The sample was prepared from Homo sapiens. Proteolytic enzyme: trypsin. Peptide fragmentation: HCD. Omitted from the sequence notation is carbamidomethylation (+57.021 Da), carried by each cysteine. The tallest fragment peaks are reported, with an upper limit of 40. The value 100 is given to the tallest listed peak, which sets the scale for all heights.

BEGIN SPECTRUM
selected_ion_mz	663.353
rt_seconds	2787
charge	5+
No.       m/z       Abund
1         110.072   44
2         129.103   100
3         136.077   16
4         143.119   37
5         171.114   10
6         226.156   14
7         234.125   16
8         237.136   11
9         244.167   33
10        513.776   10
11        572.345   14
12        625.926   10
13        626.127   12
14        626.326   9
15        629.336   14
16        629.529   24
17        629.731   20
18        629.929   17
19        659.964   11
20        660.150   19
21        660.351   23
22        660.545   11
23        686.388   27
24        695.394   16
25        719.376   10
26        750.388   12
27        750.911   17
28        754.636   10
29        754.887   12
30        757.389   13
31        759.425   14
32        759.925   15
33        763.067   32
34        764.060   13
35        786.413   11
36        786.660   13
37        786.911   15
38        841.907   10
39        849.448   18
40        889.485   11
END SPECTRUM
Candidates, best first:
1. AVKNFTEVHPDYGSHIQALLDKYNAEKPK (confidence 0.90)
Elemental formula: C150H230N40O45
Matched intensity: 60%
From protein: Catalase (CAT, P04040)
Organism: Homo sapiens
Precursor neutral mass: 3311.729 Da
Peaks accounted for: y2 +PK = 244.167, y5 +AEK = 572.345, y6 +N = 686.388, y7 +Y = 849.448, y12++ = 695.394, y13++ +Q = 759.425, y20+++ = 763.067, b2 +AV = 171.114, b8 = 889.485, b9++ +H = 513.776, b15++ = 841.907, y1-H2O = 129.103, y2-H2O = 226.156, y13-NH3++ = 750.911, a2 = 143.119, int VH = 237.136, imm H = 110.072, imm Y = 136.077, y13++ M+1 = 759.925